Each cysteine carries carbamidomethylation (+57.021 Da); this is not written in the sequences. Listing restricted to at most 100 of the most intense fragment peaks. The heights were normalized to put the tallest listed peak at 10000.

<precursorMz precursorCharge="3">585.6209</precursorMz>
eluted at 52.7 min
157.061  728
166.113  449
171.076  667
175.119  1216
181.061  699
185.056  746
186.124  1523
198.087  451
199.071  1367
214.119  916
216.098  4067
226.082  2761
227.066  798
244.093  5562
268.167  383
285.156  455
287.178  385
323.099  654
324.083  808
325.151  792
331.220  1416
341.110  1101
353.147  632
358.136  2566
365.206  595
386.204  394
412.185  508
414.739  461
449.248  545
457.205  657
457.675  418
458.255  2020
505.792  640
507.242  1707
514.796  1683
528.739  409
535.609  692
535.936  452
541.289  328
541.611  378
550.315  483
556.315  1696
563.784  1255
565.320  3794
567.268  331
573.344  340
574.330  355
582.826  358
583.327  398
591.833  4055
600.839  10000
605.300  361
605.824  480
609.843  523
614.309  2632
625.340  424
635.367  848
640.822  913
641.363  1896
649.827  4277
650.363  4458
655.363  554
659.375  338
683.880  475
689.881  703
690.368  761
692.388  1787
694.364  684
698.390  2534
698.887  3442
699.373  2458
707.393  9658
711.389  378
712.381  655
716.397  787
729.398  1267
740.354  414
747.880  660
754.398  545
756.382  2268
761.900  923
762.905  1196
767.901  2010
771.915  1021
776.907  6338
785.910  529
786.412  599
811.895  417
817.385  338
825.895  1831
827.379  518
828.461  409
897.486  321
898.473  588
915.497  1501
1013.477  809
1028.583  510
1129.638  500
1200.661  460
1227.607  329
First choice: NENVATLSVSS[Phospho]LERR, probability 0.55 or NENVATLSVS[Phospho]SLERR, probability 0.40
Assigned peaks, assuming the first: 166.113 -> y2 2+ | 175.119 -> y1 | 186.124 -> internal NV-CO | 214.119 -> internal NV | 216.098 -> a2 | 226.082 -> b2-H2O | 227.066 -> b2-NH3 | 244.093 -> b2 | 285.156 -> internal NVA | 287.178 -> y4 2+ | 331.220 -> y2 | 341.110 -> b3-NH3 | 358.136 -> b3 | 365.206 -> y6-H3PO4 2+ | 386.204 -> internal NVAT | 414.739 -> y7-H3PO4 2+ | 457.205 -> b4 | 458.255 -> y8-H3PO4 2+ | 507.242 -> y8 2+ | 514.796 -> y9-H3PO4 2+ | 556.315 -> y4-NH3 | 563.784 -> y9 2+ | 565.320 -> y10-H3PO4 2+ | 573.344 -> y4 | 600.839 -> y11-H3PO4 2+ | 605.300 -> y10-H2O 2+ | 614.309 -> y10 2+ | 640.822 -> y11-H2O 2+ | 649.827 -> y11 2+ | 707.393 -> y13-H3PO4 2+ | 729.398 -> y6-H3PO4 | 740.354 -> y5 | 756.382 -> y13 2+ | 771.915 -> y14-H3PO4 2+ | 811.895 -> y14-H2O 2+ | 827.379 -> y6 | 828.461 -> y7-H3PO4 | 915.497 -> y8-H3PO4 | 1013.477 -> y8 | 1028.583 -> y9-H3PO4 | 1129.638 -> y10-H3PO4 | 1200.661 -> y11-H3PO4 | 1227.607 -> y10

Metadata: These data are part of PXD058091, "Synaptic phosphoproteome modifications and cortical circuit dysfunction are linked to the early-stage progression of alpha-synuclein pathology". In terms of species, the sample is from Mus musculus. The sample: strain: C57; material: sensorimotor cortex homogenate; treatment: alpha-synuclein preformed fibrils; time: 3 months post-injection; extract: phosphopeptide enrichment (PolyMAC). Cleaved with trypsin. Peptides were fragmented with HCD and the spectra were recorded on Orbitrap Fusion Lumos.